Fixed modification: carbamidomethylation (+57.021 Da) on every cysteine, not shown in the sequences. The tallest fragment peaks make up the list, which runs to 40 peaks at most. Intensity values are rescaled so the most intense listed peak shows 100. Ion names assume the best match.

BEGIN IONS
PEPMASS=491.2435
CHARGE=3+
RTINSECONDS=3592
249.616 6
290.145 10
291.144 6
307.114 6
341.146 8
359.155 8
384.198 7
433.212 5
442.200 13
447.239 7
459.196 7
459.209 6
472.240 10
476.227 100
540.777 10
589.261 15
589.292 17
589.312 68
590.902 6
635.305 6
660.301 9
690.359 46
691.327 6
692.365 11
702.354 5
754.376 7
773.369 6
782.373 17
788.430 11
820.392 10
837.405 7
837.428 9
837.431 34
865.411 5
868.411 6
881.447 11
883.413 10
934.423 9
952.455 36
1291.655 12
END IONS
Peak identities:
290.145: y2
476.227: y3
589.312: y4
690.359: y5
837.428: y6
952.455: y7
540.777: y8^2
635.305: b5
782.373: b6
459.196: y3-NH3
589.292: y9-H2O^2
865.411: b7-H2O
433.212: b7-H2O^2
754.376: a6
359.155: int(DKD)
472.240: int(LDKD)
Possible sequences:
#1 YLDKDFTLWDR (prob. 99%)
Modified residues: none
Calculated monoisotopic mass: 1470.7143 Da
Mass error: -3.8 ppm
Explained intensity: 62%
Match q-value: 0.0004
Observed mass: 1470.709 Da
Residues whose order the peaks leave open: Y1-D3, D10-R11

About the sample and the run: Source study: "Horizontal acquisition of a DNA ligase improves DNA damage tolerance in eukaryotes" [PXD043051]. The sample originates from Adineta vaga. Sample conditions: material: whole animal soluble protein extract. Digestion: trypsin. The data come from timsTOF Pro.